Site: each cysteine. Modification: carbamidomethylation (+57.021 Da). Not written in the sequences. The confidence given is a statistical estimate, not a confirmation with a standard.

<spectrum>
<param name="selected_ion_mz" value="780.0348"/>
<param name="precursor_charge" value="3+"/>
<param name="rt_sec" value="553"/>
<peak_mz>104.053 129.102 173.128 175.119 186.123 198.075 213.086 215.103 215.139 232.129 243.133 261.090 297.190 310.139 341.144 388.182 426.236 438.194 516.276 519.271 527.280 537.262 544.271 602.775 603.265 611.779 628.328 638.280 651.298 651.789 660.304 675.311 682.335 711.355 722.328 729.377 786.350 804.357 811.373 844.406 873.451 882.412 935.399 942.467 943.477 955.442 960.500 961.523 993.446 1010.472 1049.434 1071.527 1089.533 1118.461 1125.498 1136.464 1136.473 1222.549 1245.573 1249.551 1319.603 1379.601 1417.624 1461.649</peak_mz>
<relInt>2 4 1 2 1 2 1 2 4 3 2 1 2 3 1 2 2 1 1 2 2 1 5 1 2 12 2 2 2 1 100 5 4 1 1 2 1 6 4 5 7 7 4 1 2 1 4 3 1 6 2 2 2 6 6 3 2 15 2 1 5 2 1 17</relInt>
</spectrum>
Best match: SGKDGVMEMNSIEPAKETTTNV
Estimated probability: 0.90
Next best: none close
Elemental formula: C95H160N26O38S2
Explained intensity: 17%
Cleavages seen: 10 of 21
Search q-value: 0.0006
Neutral mass: 2337.083 Da
Residues the ladder does not order: S1-D4, G5-V6, P14-T20, N21-V22
Marked peaks: 104.053: Imm-M | 215.103: y2-17 | 232.129: y2 | 388.182: b4 | 516.276: a6 | 544.271: b6 | 675.311: b7 | 786.350: b8-18 | 804.357: b8 | 935.399: b9 | 943.477: y9-17 | 960.500: y9 | 1049.434: b10 | 1071.527: y10-18 | 1089.533: y10 | 1118.461: b11-18 | 1136.473: b11 | 1249.551: b12

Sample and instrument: For digestion, trypsin was used. Acquired on Orbitrap Fusion Lumos.